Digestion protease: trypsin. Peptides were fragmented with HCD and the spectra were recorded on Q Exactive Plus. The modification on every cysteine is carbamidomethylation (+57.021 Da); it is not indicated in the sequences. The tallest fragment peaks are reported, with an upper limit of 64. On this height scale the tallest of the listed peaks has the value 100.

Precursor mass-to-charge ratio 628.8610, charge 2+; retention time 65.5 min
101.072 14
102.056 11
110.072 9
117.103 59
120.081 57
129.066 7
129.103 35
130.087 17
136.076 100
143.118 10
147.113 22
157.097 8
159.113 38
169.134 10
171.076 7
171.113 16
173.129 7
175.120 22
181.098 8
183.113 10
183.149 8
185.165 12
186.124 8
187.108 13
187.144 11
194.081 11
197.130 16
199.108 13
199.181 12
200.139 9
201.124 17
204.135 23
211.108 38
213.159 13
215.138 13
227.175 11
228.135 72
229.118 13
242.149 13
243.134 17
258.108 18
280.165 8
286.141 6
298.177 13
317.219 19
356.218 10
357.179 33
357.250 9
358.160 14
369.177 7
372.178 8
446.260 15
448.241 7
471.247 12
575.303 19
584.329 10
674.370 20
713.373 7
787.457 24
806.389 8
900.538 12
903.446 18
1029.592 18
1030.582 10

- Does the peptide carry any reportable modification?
  No reportable modification.

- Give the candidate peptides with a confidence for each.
  VQEIIVEELGK
ID confidence: very strong

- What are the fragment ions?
  147.113 is y1; 204.135 is y2; 317.219 is y3; 446.260 is y4; 575.303 is y5; 674.370 is y6; 787.457 is y7; 900.538 is y8; 1029.592 is y9; 228.135 is b2; 357.179 is b3; 129.103 is y1-H2O; 130.087 is y1-NH3; 186.124 is y2-H2O; 187.108 is y2-NH3; 211.108 is b2-NH3; 200.139 is a2; 356.218 is internal EII; 358.160 is internal VEE; 372.178 is internal EEL; 471.247 is internal IVEE; 101.072 is imm Q; 102.056 is imm E; 1030.582 is y9 M+1

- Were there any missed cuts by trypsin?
  Zero.

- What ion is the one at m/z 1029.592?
  The identity of the m/z 1029.592 peak is y9: the last 9 residues (EIIVEELGK), charge 1+.

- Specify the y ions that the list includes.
  y1, y2, y3, y4, y5, y6, y7, y8 and y9.

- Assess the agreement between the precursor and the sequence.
  Expected m/z 628.8585; deviation +4.0 ppm.